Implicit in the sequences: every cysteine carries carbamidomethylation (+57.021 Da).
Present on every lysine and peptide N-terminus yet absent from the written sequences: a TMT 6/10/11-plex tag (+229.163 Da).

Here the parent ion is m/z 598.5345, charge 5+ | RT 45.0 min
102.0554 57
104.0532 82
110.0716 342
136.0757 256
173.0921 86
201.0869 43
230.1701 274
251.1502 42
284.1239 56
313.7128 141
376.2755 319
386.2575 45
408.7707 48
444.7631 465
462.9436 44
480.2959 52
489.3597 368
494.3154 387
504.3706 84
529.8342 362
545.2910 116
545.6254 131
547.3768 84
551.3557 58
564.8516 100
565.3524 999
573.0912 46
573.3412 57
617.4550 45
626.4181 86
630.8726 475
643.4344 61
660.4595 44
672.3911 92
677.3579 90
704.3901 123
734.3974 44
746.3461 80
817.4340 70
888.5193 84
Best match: KGEDPFRTEDLPAN[Deamidated]LGYHLK - moderate, 70% or other - very low, 30%
Peak annotations:
102.0554 57 immonium E
104.0532 82 ?
110.0716 342 immonium H
136.0757 256 immonium Y
173.0921 86 ?
201.0869 43 ?
230.1701 274 whole tag
251.1502 42 ?
284.1239 56 int(PAN[Deamidated])
313.7128 141 y3²⁺
376.2755 319 y1
386.2575 45 ?
408.7707 48 ?
444.7631 465 b4²⁺
462.9436 44 ?
480.2959 52 y6²⁺
489.3597 368 y2
494.3154 387 ?
504.3706 84 ?
529.8342 362 ?
545.2910 116 b10³⁺
545.6254 131 b10³⁺ iso1
547.3768 84 ?
551.3557 58 ?
564.8516 100 ?
565.3524 999 ?
573.0912 46 ?
573.3412 57 ?
617.4550 45 ?
626.4181 86 y3
630.8726 475 ?
643.4344 61 ?
660.4595 44 ?
672.3911 92 ?
677.3579 90 b14³⁺
704.3901 123 ?
734.3974 44 ?
746.3461 80 int(PFRTED)
817.4340 70 b10²⁺
888.5193 84 b4

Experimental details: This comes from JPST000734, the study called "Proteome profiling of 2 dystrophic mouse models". The material is from Mus musculus. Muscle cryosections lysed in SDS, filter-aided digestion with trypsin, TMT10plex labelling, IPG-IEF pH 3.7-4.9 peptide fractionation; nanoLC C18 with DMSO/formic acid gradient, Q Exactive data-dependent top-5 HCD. Experimental condition: strain: C57BL/6 background; material: tibialis anterior muscle; health: mixed: healthy and Duchenne muscular dystrophy models; multiplexed genotypes: wild type, mdx, mdx52 (3 mice each); fraction: IEF fraction 66. Protein digestion was performed with trypsin. The spectra come from Q Exactive, and fragmentation was by HCD.